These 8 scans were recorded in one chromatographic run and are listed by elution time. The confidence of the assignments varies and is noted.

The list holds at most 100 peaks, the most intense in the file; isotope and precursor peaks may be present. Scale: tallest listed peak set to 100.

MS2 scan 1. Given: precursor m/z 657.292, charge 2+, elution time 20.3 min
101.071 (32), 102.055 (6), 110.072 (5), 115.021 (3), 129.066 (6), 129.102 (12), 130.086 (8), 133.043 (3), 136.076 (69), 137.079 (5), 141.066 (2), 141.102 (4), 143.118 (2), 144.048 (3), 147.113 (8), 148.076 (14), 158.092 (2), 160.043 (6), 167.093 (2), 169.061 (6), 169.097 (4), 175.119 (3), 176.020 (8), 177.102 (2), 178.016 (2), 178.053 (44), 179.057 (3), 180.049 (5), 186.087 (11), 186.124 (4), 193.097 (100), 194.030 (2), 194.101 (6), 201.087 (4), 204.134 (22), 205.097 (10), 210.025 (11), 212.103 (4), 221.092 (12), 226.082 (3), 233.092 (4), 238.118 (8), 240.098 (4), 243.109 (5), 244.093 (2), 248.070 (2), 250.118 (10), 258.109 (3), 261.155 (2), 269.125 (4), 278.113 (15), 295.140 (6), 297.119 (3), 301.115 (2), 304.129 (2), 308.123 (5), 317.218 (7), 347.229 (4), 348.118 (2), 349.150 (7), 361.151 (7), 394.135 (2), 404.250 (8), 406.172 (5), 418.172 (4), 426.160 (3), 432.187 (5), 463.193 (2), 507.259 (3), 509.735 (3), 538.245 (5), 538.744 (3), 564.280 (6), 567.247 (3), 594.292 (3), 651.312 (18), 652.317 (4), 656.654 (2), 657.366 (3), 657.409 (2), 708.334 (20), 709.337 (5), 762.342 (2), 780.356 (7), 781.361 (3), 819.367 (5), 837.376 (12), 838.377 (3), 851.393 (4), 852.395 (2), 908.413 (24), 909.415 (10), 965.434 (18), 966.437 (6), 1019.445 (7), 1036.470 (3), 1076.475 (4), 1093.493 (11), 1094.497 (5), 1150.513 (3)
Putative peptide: [Carbamidomethyl]-YGQGAEGSC[Carbamidomethyl]SIK, toss-up, 50%; else anything else, toss-up, 50%
Fragment annotation:
imm Q	101.071
imm E	102.055
int. GA	129.066
y1-H2O	129.102
y1-NH3	130.086
imm C(cam)	133.043
imm Y	136.076
imm Y isotope	137.079
y1	147.113
int. GQ-CO	158.092
int. GQ	186.087
a1	193.097
a1 isotope	194.101
int. AE	201.087
b1	221.092
int. GAE-H2O	240.098
int. GQG	243.109
int. SC[Carbamidomethyl]	248.070
a2	250.118
int. GAE	258.109
b2	278.113
y3	347.229
int. C[Carbamidomethyl]SI	361.151
b3	406.172
b4	463.193
y4	507.259
y10-H2O²⁺	509.735
y11-H2O²⁺	538.245
y11-H2O²⁺ isotope	538.744
y5	594.292
y6	651.312
y6 isotope	652.317
y7-H2O	762.342
y7	780.356
y7 isotope	781.361
y8	851.393
y8 isotope	852.395
y9	908.413
y9 isotope	909.415
y10-NH3	1019.445
y10	1036.470
y11-NH3	1076.475
y11	1093.493
y11 isotope	1094.497

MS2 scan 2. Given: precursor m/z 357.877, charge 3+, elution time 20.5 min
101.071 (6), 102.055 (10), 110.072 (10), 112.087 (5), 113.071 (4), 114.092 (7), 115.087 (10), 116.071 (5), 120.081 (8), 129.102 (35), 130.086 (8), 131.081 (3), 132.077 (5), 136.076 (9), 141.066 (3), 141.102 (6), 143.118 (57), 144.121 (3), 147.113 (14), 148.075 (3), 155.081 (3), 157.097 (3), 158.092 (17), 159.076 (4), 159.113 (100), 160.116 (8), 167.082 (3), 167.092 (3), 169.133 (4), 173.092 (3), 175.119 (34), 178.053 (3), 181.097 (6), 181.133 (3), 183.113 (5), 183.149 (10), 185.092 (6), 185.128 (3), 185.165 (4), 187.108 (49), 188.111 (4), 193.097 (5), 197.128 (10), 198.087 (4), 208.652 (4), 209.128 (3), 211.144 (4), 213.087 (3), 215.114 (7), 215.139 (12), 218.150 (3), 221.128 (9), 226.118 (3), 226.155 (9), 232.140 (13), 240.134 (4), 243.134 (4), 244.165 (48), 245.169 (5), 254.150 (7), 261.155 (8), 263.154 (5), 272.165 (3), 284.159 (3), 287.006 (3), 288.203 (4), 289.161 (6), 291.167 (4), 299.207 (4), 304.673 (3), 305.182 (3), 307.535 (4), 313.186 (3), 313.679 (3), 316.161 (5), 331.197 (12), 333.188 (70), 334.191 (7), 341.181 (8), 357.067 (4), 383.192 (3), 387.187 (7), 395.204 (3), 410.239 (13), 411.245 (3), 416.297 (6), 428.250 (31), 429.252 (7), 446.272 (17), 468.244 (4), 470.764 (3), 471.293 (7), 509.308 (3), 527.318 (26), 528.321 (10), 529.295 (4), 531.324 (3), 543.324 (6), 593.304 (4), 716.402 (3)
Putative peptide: [Carbamidomethyl]-LKETPITGR, toss-up, 60%; else LK[Carbamidomethyl]ETPITGR, long shot, 15%; else anything else, long shot, 25%
Same sequence; the site is what is uncertain.
Fragment annotation (best match):
imm E	102.055
imm R-NH3	112.087
b2-H2O²⁺	141.102
a1	143.118
a1 isotope	144.121
y1-NH3	158.092
y1	175.119
y2-NH3	215.114
y2	232.140
y5²⁺	272.165
b2	299.207
b5-H2O²⁺	304.673
b5²⁺	313.679
y3-NH3	316.161
y3	333.188
y3 isotope	334.191
b3-H2O	410.239
b3-H2O isotope	411.245
b3	428.250
b3 isotope	429.252
y4	446.272
b4	529.295
y5	543.324

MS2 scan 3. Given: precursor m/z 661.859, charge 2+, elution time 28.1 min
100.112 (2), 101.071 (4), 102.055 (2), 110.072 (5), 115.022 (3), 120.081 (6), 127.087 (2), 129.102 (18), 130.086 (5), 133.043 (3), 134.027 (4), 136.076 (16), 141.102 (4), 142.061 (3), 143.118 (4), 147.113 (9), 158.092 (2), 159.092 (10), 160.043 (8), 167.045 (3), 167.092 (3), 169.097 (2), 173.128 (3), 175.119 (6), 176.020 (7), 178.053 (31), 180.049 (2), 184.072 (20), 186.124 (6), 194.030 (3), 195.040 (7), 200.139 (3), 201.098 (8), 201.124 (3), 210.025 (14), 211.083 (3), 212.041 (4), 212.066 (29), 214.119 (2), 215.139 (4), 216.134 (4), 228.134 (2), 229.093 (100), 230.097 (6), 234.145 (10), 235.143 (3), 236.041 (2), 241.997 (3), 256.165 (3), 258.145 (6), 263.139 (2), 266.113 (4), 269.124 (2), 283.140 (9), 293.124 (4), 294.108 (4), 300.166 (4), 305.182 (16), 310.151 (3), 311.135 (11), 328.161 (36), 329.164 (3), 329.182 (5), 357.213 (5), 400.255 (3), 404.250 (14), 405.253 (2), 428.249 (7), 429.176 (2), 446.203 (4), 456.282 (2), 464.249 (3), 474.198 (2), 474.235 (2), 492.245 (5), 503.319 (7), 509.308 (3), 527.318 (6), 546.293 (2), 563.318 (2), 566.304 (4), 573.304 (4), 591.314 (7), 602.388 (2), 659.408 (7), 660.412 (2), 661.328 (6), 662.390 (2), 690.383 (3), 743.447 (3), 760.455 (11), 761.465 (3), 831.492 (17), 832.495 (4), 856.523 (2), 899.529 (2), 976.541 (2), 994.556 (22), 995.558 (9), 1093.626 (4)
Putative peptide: NNVYATGVVVASK at M+1, near certain, 99%
Calculated monoisotopic mass: 1320.7038 Da
Cleavages seen: 11 of 12
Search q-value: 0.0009
Stretches of unproven order: none
Fragment annotation:
y1-H2O	129.102
y1-NH3	130.086
imm Y	136.076
y1	147.113
int. NV-CO	186.124
a2	201.098
b2-H2O	211.083
b2-NH3	212.066
int. NV	214.119
y2-H2O	216.134
b2	229.093
b2 isotope	230.097
y2	234.145
int. VY-CO	235.143
int. GVV	256.165
int. TGV	258.145
int. VY	263.139
a3	300.166
y3	305.182
b3-H2O	310.151
b3-NH3	311.135
b3	328.161
b3 isotope	329.164
int. ATGV	329.182
int. TGVV	357.213
y4	404.250
y4 isotope	405.253
b4-NH3	474.198
y5	503.319
y6	602.388
y7	659.408
y7 isotope	660.412
y8	760.455
y8 isotope	761.465
y9	831.492
y9 isotope	832.495
y10-H2O	976.541
y10	994.556
y10 isotope	995.558
y11	1093.626

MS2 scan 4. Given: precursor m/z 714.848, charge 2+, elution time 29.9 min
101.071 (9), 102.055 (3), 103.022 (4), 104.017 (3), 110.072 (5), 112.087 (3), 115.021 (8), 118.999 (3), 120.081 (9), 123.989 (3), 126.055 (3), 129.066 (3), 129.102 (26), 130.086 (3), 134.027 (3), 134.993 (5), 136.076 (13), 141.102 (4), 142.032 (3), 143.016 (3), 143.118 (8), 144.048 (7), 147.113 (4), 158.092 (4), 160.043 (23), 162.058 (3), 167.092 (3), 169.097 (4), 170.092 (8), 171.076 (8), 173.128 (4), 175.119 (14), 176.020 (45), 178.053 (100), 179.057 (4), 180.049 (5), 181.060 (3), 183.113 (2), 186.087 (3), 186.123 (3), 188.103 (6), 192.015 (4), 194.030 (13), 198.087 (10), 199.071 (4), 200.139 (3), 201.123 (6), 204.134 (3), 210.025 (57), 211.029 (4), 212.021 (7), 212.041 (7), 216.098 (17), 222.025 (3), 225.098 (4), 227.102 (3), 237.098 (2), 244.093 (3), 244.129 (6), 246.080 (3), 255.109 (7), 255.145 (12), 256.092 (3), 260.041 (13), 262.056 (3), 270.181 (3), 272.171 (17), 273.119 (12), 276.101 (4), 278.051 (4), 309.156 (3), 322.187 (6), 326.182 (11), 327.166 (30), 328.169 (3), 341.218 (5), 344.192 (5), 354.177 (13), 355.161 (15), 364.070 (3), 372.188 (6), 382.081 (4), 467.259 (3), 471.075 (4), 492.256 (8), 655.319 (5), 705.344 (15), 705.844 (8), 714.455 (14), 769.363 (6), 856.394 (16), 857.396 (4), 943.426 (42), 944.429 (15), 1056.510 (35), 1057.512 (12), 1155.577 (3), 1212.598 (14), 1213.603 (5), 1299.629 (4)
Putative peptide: QSGVLSSNYGYPR at M+1, near certain, 99%
Calculated monoisotopic mass: 1426.6841 Da
Cleavages seen: 11 of 12
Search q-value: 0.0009
Stretches of unproven order: G10-Y11
Fragment annotation:
a1	101.071
imm R-NH3	112.087
imm Y	136.076
y1-NH3	158.092
y1	175.119
a2	188.103
b2-H2O	198.087
b2-NH3	199.071
b2	216.098
int. SGV	244.129
b3-H2O	255.109
y2-NH3	255.145
b3-NH3	256.092
int. GVL	270.181
y2	272.171
b3	273.119
a4	344.192
b4-H2O	354.177
b4-NH3	355.161
b4	372.188
b5-H2O	467.259
y4	492.256
y5	655.319
prec-H2O²⁺	705.344
prec-H2O²⁺ isotope	705.844
y6	769.363
y7	856.394
y7 isotope	857.396
y8	943.426
y8 isotope	944.429
y9	1056.510
y9 isotope	1057.512
y10	1155.577
y11	1212.598
y11 isotope	1213.603
y12	1299.629

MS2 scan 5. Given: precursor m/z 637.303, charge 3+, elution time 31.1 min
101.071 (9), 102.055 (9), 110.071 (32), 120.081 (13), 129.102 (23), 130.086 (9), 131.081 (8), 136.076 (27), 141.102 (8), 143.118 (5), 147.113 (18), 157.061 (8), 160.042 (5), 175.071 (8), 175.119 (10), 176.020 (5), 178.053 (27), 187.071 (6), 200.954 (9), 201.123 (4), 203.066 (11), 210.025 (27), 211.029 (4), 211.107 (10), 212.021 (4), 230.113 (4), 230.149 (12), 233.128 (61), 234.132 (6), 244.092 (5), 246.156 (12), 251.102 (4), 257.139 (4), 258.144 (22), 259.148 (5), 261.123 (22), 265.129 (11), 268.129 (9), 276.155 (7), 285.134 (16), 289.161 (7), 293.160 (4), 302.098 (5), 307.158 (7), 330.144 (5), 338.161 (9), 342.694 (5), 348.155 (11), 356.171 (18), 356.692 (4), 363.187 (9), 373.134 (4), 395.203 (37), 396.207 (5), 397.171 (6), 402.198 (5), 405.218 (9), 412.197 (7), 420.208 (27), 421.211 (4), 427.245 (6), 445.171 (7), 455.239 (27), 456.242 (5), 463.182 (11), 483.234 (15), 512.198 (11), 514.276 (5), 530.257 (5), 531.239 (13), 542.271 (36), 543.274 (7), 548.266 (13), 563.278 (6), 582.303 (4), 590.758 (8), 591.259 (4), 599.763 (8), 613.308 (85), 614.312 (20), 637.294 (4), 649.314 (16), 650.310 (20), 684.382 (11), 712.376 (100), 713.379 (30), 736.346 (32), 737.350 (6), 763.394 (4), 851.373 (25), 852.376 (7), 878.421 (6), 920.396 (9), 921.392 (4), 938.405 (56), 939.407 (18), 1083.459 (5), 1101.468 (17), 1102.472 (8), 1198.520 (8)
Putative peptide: TVH[Carbamidomethyl]FAVPYSDSTQGSEK, likely, 65%; else [Carbamidomethyl]-TVHFAVPYSDSTQGSEK, long shot, 25%
Same sequence; the site is what is uncertain.
Fragment annotation (best match):
imm Q	101.071
imm E	102.055
imm H	110.071
imm F	120.081
y1-H2O	129.102
y1-NH3	130.086
imm Y	136.076
y1	147.113
int. SD-CO	175.071
b2	201.123
int. SD	203.066
int. TQ	230.113
int. PY-CO	233.128
int. PY-CO isotope	234.132
int. YS	251.102
y2-H2O	258.144
y2-H2O isotope	259.148
int. PY	261.123
y2	276.155
b5²⁺	307.158
int. PYS-H2O	330.144
int. PYS	348.155
b6²⁺	356.692
y3	363.187
b3	395.203
b3 isotope	396.207
y4-H2O	402.198
b7²⁺	405.218
y4	420.208
y4 isotope	421.211
int. PYSD	463.182
a4	514.276
y5-NH3	531.239
b4	542.271
b4 isotope	543.274
y5	548.266
y11-H2O²⁺	590.758
y11-H2O²⁺ isotope	591.259
y11²⁺	599.763
b5	613.308
b5 isotope	614.312
y6	649.314
a6	684.382
b6	712.376
b6 isotope	713.379
y7	736.346
y7 isotope	737.350
y8	851.373
y8 isotope	852.376
y9-H2O	920.396
y9-H2O isotope	921.392
y9	938.405
y9 isotope	939.407
y10-H2O	1083.459
y10	1101.468
y10 isotope	1102.472
y11	1198.520

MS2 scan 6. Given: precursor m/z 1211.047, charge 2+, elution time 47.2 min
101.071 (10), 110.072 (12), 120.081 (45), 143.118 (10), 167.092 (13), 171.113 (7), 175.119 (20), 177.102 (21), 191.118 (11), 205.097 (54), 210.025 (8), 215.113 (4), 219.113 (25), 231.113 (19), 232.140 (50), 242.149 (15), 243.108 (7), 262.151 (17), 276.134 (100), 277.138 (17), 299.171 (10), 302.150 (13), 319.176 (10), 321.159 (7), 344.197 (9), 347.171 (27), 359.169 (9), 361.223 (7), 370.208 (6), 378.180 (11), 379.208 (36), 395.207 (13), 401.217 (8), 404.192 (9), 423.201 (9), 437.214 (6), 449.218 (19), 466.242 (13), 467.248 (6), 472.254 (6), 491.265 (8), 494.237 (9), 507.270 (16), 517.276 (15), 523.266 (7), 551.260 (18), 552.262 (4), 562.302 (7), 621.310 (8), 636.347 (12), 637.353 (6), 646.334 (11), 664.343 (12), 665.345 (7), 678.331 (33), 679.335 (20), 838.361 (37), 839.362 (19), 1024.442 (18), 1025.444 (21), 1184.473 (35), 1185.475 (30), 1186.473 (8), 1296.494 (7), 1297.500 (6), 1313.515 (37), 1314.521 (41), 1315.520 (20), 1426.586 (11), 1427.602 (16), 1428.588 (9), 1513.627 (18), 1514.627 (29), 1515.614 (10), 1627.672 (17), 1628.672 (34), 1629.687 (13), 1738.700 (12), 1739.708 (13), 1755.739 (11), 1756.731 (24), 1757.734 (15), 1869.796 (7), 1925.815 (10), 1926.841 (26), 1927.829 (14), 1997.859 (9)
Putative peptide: GFAFAGLQNSIEC[Carbamidomethyl]WC[Carbamidomethyl]GNQFGR at M+2, likely, 70%; else GFAFAGLQN[Deamidated]SIEC[Carbamidomethyl]WC[Carbamidomethyl]GNQFGR at M+1, long shot, 15%; else GFAFAGLQ[Deamidated]NSIEC[Carbamidomethyl]WC[Carbamidomethyl]GNQFGR at M+1, long shot, 10%
The extra dalton could be deamidation or an isotope peak.
Fragment annotation (best match):
imm Q	101.071
imm F	120.081
int. GL-CO	143.118
int. GL	171.113
y1	175.119
a2	177.102
int. FA-CO	191.118
b2	205.097
y2-NH3	215.113
int. FA	219.113
y2	232.140
int. LQ	242.149
int. QN	243.108
b3	276.134
b3 isotope	277.138
int. GLQ	299.171
int. AFAG	347.171
int. AGLQ	370.208
y3	379.208
a4	395.207
b4	423.201
a5	466.242
a5 isotope	467.248
b5	494.237
y4	507.270
a6	523.266
b6	551.260
b6 isotope	552.262
y5	621.310
a7	636.347
a7 isotope	637.353
b7-H2O	646.334
b7	664.343
b7 isotope	665.345
y6	678.331
y6 isotope	679.335
y7	838.361
y7 isotope	839.362
y8	1024.442
y8 isotope	1025.444
y9	1184.473
y9 isotope	1185.475
y9 2nd isotope	1186.473
y10-NH3	1296.494
y10-NH3 isotope	1297.500
y10	1313.515
y10 isotope	1314.521
y10 2nd isotope	1315.520
y11	1426.586
y12	1513.627
y12 isotope	1514.627
y13	1627.672
y13 isotope	1628.672
y13 2nd isotope	1629.687
y14-NH3	1738.700
y14-NH3 isotope	1739.708
y14	1755.739
y14 isotope	1756.731
y14 2nd isotope	1757.734

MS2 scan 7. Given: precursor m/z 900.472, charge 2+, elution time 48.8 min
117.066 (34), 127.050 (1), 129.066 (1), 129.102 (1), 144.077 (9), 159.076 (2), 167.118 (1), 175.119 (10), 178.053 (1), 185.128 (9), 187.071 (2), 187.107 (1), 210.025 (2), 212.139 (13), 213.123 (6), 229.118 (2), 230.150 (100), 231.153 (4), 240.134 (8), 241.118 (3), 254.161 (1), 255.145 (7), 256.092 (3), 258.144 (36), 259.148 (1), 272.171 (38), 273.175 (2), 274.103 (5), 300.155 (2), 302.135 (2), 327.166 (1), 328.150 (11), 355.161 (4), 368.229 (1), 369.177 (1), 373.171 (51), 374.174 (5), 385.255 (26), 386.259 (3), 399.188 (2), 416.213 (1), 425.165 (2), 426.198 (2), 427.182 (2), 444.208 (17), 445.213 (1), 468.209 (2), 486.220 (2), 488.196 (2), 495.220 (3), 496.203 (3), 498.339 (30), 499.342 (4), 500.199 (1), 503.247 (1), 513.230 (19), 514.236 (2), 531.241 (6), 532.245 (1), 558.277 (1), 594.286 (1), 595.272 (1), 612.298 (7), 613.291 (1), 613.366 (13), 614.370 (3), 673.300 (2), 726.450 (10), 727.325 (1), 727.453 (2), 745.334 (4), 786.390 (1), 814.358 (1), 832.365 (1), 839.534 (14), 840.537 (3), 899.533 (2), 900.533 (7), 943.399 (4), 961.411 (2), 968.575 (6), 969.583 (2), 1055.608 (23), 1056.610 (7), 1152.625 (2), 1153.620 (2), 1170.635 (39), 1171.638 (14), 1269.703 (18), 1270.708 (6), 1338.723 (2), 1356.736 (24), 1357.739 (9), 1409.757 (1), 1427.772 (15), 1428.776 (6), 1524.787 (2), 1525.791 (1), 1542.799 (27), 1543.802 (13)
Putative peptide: [Carbamidomethyl]-SLDASVDSELLDILPR, toss-up, 50%; else anything else, toss-up, 50%
Fragment annotation:
a1	117.066
int. AS	159.076
y1	175.119
int. DA	187.071
int. SV	187.107
int. LD	229.118
a2	230.150
a2 isotope	231.153
b2-H2O	240.134
y2-H2O	254.161
y2-NH3	255.145
int. DAS-H2O	256.092
b2	258.144
b2 isotope	259.148
y2	272.171
y2 isotope	273.175
int. DAS	274.103
int. LDA	300.155
int. SVD	302.135
b3-H2O	355.161
y3-NH3	368.229
b3	373.171
b3 isotope	374.174
y3	385.255
y3 isotope	386.259
a4	416.213
b4-H2O	426.198
b4	444.208
b4 isotope	445.213
y4	498.339
y4 isotope	499.342
a5	503.247
b5-H2O	513.230
b5-H2O isotope	514.236
b5	531.241
b5 isotope	532.245
b6-H2O	612.298
y5	613.366
y5 isotope	614.370
y6	726.450
b7-H2O	727.325
y6 isotope	727.453
b7	745.334
b8-H2O	814.358
b8	832.365
y7	839.534
y7 isotope	840.537
b9-H2O	943.399
b9	961.411
y8	968.575
y8 isotope	969.583
y9	1055.608
y9 isotope	1056.610
y10-H2O	1152.625
y10-H2O isotope	1153.620
y10	1170.635
y10 isotope	1171.638
y11	1269.703
y11 isotope	1270.708
y12-H2O	1338.723
y12	1356.736
y12 isotope	1357.739
y13-H2O	1409.757
y13	1427.772
y13 isotope	1428.776
y14-H2O	1524.787
y14-H2O isotope	1525.791
y14	1542.799
y14 isotope	1543.802

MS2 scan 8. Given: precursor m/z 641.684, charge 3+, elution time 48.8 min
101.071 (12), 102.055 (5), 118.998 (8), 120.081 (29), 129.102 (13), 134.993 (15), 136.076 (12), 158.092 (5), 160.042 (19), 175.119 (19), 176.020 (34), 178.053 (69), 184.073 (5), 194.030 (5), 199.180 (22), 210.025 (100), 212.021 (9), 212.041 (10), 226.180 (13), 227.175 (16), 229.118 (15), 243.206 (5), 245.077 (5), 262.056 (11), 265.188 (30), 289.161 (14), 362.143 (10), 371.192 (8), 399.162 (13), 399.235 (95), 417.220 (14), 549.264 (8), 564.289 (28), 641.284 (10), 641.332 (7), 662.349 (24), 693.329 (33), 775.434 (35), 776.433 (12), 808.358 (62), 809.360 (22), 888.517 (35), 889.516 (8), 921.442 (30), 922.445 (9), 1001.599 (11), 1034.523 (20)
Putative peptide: KYEQLLILLDEFQNR at M+1, near certain, 99%
Calculated monoisotopic mass: 1921.0309 Da
Cleavages seen: 11 of 14
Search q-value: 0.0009
Stretches of unproven order: K1-Q4
Fragment annotation:
imm Q	101.071
imm E	102.055
imm F	120.081
imm Y	136.076
y1-NH3	158.092
y1	175.119
int. LL-CO	199.180
int. LL	227.175
int. LD	229.118
int. DE	245.077
y2	289.161
int. EQL	371.192
y3	417.220
b4	549.264
y4	564.289
b5	662.349
y5	693.329
b6	775.434
b6 isotope	776.433
y6	808.358
y6 isotope	809.360
b7	888.517
b7 isotope	889.516
y7	921.442
y7 isotope	922.445
b8	1001.599
y8	1034.523

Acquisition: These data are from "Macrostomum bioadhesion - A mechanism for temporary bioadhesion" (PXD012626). Species of origin: Macrostomum lignano. For digestion, trypsin was used. Note that the data were acquired on Q Exactive with HCD fragmentation.